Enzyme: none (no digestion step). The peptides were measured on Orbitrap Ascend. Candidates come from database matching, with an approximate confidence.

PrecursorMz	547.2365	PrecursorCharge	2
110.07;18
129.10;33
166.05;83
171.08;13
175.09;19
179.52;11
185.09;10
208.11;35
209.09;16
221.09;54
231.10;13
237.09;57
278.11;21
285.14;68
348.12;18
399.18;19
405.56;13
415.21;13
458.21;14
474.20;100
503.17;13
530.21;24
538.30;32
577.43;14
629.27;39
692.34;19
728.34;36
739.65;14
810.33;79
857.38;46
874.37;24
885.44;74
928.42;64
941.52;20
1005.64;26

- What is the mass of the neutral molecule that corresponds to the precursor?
  Neutral mass: 1092.458 Da; formula: (m/z − 1.00728) × 2.

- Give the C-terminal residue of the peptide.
  M, methionine.

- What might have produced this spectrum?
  {"FHNTEVEAM(ox)": "very strong"}

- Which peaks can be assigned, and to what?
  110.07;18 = immonium H
129.10;33 = ?
166.05;83 = y1
171.08;13 = ?
175.09;19 = ?
179.52;11 = ?
185.09;10 = ?
208.11;35 = ?
209.09;16 = ?
221.09;54 = ?
231.10;13 = ?
237.09;57 = y2
278.11;21 = ?
285.14;68 = b2
348.12;18 = y3-H2O
399.18;19 = b3
405.56;13 = ?
415.21;13 = ?
458.21;14 = ?
474.20;100 = ?
503.17;13 = ?
530.21;24 = ?
538.30;32 = ?
577.43;14 = ?
629.27;39 = b5
692.34;19 = ?
728.34;36 = b6
739.65;14 = ?
810.33;79 = ?
857.38;46 = b7
874.37;24 = ?
885.44;74 = ?
928.42;64 = b8
941.52;20 = ?
1005.64;26 = ?

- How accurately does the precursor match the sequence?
  The calculated m/z equals 547.2346; accordingly, the error equals +3.5 ppm.